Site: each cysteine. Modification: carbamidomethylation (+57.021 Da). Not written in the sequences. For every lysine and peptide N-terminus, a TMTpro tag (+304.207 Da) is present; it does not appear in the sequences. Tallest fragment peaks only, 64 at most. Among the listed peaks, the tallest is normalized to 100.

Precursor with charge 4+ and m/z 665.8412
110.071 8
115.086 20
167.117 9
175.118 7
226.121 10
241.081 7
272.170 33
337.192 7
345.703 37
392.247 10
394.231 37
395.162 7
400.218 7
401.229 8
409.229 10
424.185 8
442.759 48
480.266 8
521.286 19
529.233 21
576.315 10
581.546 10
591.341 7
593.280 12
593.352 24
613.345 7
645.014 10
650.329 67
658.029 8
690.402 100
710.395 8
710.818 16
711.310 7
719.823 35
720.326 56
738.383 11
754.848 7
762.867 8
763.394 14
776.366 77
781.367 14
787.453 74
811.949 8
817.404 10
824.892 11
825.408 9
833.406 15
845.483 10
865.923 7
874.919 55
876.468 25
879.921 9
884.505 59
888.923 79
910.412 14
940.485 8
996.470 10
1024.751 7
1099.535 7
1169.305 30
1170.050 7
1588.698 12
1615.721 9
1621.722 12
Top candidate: SEEMEEENRIPQPPPIAHPR
ID confidence: confident
Modifications: only the fixed ones
Elemental formula: C108[13C]7H183N31[15N]2O37S
Monoisotopic mass: 2659.3349 Da
Bond coverage: 16 of 19
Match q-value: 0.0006
Matched peaks: 110.071 [imm(H)], 175.118 [y1], 272.170 [y2], 337.192 [y6-17^2], 345.703 [y6^2], 392.247 [b1], 394.231 [y7^2], 409.229 [y3], 442.759 [y8^2], 480.266 [y4], 521.286 [b2], 529.233 [internal-EENR], 593.352 [y5], 613.345 [internal-PPPIAH], 650.329 [b3], 690.402 [y6], 710.818 [b9-18^2], 711.310 [b9-17^2], 719.823 [b9^2], 720.326 [b9^2 M+1], 776.366 [b10^2], 781.367 [b4], 787.453 [y7], 824.892 [b11^2], 879.921 [b12-18^2], 884.505 [y8], 888.923 [b12^2], 910.412 [b5], 940.485 [y16^2]

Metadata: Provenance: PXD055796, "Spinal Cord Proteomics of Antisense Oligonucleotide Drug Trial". Sampled organism(s): Homo sapiens. Conditions of this sample: run type: fraction series; material: spinal cord tissue; extract: high-pH reversed-phase peptide fraction; fraction: 43. Digestion protease: trypsin. Fragmentation by HCD; spectra measured on Orbitrap Astral.